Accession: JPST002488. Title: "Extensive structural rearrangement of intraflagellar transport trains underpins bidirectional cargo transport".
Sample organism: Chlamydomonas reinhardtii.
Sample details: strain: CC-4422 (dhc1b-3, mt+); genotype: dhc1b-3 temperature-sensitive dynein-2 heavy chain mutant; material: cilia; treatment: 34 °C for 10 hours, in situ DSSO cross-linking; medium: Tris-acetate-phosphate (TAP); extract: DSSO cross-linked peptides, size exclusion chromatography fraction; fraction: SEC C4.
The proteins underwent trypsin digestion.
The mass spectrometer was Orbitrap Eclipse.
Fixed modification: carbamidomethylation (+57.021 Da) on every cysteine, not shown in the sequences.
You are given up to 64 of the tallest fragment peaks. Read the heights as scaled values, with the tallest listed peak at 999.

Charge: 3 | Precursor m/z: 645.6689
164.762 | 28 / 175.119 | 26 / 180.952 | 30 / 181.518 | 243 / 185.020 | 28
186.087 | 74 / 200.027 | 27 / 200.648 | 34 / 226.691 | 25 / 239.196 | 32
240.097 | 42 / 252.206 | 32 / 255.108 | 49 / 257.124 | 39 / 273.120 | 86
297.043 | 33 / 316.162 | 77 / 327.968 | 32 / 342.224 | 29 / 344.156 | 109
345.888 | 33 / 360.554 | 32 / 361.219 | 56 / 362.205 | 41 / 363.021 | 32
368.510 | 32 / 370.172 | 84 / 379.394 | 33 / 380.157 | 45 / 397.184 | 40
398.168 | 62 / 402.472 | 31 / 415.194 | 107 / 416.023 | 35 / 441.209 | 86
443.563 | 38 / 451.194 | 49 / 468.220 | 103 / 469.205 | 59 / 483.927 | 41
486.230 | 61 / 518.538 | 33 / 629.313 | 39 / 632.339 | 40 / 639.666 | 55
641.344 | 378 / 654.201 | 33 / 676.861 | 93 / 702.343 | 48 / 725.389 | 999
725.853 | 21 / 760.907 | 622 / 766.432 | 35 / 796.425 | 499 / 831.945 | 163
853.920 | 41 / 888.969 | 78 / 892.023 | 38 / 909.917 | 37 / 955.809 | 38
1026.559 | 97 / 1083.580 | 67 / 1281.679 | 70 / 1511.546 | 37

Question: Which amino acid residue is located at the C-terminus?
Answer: R, that is, arginine.

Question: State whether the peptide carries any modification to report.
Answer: No, nothing to report.

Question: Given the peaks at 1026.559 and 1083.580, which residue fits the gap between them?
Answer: With a residue mass of 57.021, glycine (G) matches the gap of 57.021.

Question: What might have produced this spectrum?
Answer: {"GTNAAAPAPTGPVKEPDSVR": "confident, 99%"}

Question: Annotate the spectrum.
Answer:
175.12 y(1)+
361.22 y(3)+
702.34 y(6)+
1026.56 y(9)+
1083.58 y(10)+
1281.68 y(12)+
641.34 y(12)++
676.86 y(13)++
725.39 y(14)++
760.91 y(15)++
796.43 y(16)++
831.95 y(17)++
888.97 y(18)++
273.12 b(3)+
344.16 b(4)+
415.19 b(5)+
486.23 b(6)+
632.34 y(12)-H2O++
255.11 b(3)-H2O+
397.18 b(5)-H2O+
398.17 b(5)-NH3+
468.22 b(6)-H2O+
469.21 b(6)-NH3+
316.16 a(4)+
639.67 parent-H2O+++
186.09 int. NA
257.12 int. NAA